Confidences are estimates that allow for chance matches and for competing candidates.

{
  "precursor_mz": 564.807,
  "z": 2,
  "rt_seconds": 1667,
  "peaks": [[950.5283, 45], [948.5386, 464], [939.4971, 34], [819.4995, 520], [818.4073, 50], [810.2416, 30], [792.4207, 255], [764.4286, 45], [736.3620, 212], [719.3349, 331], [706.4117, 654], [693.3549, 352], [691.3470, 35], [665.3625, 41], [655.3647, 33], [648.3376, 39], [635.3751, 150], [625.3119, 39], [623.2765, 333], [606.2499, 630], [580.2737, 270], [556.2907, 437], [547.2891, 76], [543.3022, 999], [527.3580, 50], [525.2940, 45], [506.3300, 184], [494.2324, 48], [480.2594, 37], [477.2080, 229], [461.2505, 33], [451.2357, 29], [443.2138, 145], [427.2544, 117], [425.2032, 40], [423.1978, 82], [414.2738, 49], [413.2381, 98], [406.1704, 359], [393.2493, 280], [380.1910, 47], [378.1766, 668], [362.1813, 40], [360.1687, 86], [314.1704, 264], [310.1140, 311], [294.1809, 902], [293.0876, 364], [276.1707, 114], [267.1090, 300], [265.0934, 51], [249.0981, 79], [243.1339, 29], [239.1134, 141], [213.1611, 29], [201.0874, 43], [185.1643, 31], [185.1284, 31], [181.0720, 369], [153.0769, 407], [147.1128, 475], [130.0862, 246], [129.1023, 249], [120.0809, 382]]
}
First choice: [Carbamyl]-HELAEIVFK
Confidence in the match: confident, 99%
Modified residues: carbamylation on the N-terminus
Calculated mass: 1127.5975 Da
Intensity explained: 56%
Bonds covered: 8 of 8
Taxon: Homo sapiens
Neutral mass: 1127.599 Da
Residues whose order the peaks leave open: none
Fragment matches: 294.1809 -> y2 | 706.4117 -> y6 | 819.4995 -> y7 | 147.1128 -> y1 | 948.5386 -> y8 | 556.2907 -> precursor-NH3++ | 153.0769 -> a1 | 120.0809 -> imm F | 181.0720 -> b1 | 623.2765 -> b5 | 310.1140 -> b2 | 393.2493 -> y3 | 314.1704 -> ELA internal | 129.1023 -> y1-H2O | 130.0862 -> y1-NH3 | 736.3620 -> b6 | 506.3300 -> y4 | 635.3751 -> y5 | 443.2138 -> ELAE internal | 427.2544 -> LAEI internal | 276.1707 -> y2-H2O | 413.2381 -> AEIV internal | 423.1978 -> b3 | 494.2324 -> b4 | 201.0874 -> AE internal | 185.1284 -> LA internal | 185.1643 -> IV-CO internal | 243.1339 -> EL internal | 213.1611 -> IV internal

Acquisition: In terms of species, the sample is from Homo sapiens. The sample: run type: fraction series; strain: HEK293; material: cells; fraction: 08. Enzyme used for proteolysis: trypsin. Fragmentation was done with HCD.